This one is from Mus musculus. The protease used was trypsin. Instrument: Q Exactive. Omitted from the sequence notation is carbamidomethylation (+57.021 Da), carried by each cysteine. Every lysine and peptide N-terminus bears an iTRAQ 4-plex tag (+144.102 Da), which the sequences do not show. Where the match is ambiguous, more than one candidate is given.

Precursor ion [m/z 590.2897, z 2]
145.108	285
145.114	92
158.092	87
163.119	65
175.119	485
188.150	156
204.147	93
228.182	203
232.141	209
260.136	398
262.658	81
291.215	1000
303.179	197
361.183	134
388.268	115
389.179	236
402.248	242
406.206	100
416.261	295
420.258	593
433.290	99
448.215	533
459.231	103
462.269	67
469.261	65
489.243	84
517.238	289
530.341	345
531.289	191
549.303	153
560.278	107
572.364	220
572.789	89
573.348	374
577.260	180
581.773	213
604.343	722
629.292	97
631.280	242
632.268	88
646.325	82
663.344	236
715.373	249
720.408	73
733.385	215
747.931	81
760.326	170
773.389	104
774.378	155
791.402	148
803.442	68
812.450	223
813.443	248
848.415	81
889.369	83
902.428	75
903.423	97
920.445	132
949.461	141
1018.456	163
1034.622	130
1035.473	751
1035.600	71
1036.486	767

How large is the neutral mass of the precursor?
Mass (neutral) 1178.565 Da, computed as (m/z − 1.00728) × 2.

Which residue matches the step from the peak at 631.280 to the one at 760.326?
The gap is 129.046, which matches glutamate (E), residue mass 129.043.

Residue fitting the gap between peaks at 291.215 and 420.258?
gap=129.043; residue=glutamate (E); residue mass=129.043

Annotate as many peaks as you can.
291.215 → y1 +K
420.258 → y2 +E
549.303 → y3 +E
663.344 → y4 +N
791.402 → y5 +Q
920.445 → y6 +E
260.136 → b1 +D
389.179 → b2 +E
517.238 → b3 +Q
631.280 → b4 +N
760.326 → b5 +E
889.369 → b6 +E
402.248 → y2-H2O
531.289 → y3-H2O
773.389 → y5-H2O
774.378 → y5-NH3
902.428 → y6-H2O
903.423 → y6-NH3
232.141 → a1
361.183 → a2
489.243 → a3
581.773 → precursor-NH3^2+
145.108 → whole tag

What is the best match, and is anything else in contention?
DEQNEEK
Reliability: 0.99

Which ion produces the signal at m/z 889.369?
Peak m/z 889.369 -> b6: the first 6 residues (DEQNEE), charge 1+.

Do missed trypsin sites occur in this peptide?
None were missed.

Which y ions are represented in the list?
y1, y2, y3, y4, y5 and y6.